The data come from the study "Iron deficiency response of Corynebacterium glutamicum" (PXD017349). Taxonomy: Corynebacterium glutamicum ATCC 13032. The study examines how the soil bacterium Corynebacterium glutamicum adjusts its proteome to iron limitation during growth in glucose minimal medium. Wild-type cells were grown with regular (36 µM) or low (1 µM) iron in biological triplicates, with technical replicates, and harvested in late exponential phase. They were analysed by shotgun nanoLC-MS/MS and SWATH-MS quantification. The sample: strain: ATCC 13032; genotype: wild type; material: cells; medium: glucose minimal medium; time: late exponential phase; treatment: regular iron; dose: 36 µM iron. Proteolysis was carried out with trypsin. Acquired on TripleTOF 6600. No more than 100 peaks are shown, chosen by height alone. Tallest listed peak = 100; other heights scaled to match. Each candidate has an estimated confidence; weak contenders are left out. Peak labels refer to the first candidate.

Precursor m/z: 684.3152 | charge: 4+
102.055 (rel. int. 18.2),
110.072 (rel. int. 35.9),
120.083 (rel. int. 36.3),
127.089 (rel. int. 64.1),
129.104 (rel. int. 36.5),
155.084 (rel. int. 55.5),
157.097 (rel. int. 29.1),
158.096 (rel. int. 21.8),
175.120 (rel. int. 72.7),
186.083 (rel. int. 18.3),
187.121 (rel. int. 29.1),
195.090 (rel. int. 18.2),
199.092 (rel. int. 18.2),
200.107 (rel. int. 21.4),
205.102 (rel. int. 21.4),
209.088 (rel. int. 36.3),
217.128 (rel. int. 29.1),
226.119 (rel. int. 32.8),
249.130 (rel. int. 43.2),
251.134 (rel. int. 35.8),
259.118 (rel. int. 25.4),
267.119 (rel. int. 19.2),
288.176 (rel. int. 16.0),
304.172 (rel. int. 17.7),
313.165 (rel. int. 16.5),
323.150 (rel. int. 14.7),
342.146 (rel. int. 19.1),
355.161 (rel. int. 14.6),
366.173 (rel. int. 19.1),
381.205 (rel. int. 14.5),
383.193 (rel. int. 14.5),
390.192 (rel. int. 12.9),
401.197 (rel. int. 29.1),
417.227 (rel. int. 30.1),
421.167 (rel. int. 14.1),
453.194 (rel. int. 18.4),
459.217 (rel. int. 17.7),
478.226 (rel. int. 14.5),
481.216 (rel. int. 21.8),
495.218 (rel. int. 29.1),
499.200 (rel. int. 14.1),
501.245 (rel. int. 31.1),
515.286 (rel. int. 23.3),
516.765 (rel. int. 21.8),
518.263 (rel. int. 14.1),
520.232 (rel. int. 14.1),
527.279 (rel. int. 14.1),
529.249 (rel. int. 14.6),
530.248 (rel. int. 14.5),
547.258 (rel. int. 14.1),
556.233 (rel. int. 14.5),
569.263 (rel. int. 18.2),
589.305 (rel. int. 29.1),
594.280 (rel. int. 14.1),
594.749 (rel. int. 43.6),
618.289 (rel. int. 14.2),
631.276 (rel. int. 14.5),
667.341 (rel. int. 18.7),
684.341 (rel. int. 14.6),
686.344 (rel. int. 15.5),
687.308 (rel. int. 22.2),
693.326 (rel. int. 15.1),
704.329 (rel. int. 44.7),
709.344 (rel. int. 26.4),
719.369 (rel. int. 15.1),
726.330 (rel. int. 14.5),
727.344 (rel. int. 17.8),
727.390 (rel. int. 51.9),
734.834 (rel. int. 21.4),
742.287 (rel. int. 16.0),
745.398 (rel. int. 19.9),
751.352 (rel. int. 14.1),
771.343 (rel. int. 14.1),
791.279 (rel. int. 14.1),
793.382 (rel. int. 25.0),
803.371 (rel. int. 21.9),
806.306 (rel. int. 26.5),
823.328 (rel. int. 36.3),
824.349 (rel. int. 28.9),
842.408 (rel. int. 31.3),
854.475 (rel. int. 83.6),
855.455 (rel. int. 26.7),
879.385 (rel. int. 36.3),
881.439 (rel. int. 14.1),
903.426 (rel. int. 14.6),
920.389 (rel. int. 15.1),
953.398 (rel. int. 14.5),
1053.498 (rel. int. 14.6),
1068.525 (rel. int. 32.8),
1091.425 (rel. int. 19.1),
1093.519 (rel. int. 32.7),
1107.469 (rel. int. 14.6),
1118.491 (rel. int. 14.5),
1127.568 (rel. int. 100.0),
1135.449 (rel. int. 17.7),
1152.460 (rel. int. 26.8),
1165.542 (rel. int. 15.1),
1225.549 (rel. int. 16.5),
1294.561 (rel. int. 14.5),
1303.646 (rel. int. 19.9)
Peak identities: a1 (102.06), imm. F (120.08), y1-NH3 (158.10), y1 (175.12), b2-H2O (209.09), b7 2+ (421.17), b6 (726.33), y5 (727.39), y11 2+ (734.83), b7-H2O (823.33), y6 (842.41), b8-H2O (920.39), y8 (1127.57), y9-NH3 (1225.55), y21-NH3 2+ (1294.56)
Peptide call: EPNDNRDPNTIPEDERDYFLER (prob. 0.90)
PTMs: none; Calculated monoisotopic mass: 2733.2267 Da; Precursor mass error: +1.8 ppm; Share of listed intensity explained: 20%; Bonds covered: 7 of 21; Taxon: Corynebacterium glutamicum; Observed mass: 2733.232 Da